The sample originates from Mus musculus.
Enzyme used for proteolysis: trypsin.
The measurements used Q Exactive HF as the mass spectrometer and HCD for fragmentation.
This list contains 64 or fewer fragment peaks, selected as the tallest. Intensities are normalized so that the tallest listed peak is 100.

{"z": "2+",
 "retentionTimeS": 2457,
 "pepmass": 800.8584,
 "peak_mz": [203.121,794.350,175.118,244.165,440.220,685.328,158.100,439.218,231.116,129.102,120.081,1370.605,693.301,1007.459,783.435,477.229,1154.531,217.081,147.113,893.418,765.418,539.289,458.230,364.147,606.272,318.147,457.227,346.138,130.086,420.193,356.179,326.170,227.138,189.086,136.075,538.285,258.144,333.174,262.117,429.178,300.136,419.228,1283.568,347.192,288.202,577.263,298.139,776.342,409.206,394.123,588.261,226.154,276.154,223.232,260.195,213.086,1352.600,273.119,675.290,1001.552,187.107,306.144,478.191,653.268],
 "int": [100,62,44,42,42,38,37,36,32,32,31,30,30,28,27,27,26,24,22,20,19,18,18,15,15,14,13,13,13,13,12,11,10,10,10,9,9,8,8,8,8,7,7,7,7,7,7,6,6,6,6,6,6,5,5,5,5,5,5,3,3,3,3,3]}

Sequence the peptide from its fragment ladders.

Taking the precursor at m/z 800.8584 with its charge of 2+, we get a neutral mass of 1599.702 Da.

y series, reading in from the C-terminus, initial value water plus a proton (19.018):
y1 147.113: +128.095 = K
y2 276.154: +129.041 = E
y3 333.174: +57.020 = G
y5 477.229: +144.055 = perhaps G + S (order unknown)
y6 606.272: +129.043 = E
y7 693.301: +87.029 = S
y8 794.350: +101.049 = T
y9 893.418: +99.068 = V
y10 1007.459: +114.041 = N
y11 1154.531: +147.072 = F
y12 1283.568: +129.037 = E
y13 1370.605: +87.037 = S
From the final y ion to the full peptide (MH+): 230.10 = perhaps E + T, or M + V (order unknown)

The b-ion series, read from the N-terminus, with a start of 1.007 (one proton):
b2 231.116: +230.109 = perhaps E + T, or M + V (order unknown)
b3 318.147: +87.031 = S

These steps get as far as [230.109]SEFNVTSE[144.055]GEK, leaving the gaps open.

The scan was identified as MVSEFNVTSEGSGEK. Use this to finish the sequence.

230.109 Da is MV, whose residues add up to 230.109.
144.055 Da is GS, whose residues add up to 144.053.
Calculated mass 1599.709 Da; observed 1599.702 Da.

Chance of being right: 0.99
Identified fragments: 147.11 is y1 | 276.15 is y2 | 333.17 is y3 | 477.23 is y5 | 606.27 is y6 | 693.30 is y7 | 794.35 is y8 | 893.42 is y9 | 1007.46 is y10 | 1154.53 is y11 | 1283.57 is y12 | 1370.61 is y13 | 231.12 is b2 | 318.15 is b3 | 129.10 is y1-H2O | 130.09 is y1-NH3 | 258.14 is y2-H2O | 588.26 is y6-H2O | 675.29 is y7-H2O | 776.34 is y8-H2O | 1352.60 is y13-H2O | 300.14 is b3-H2O | 429.18 is b4-H2O | 203.12 is a2 | 187.11 is int(VS) | 189.09 is int(TS) | 217.08 is int(SE) | 262.12 is int(FN) | 346.14 is int(SEF-H2O) | 364.15 is int(SEF) | 478.19 is int(SEFN) | 120.08 is immonium F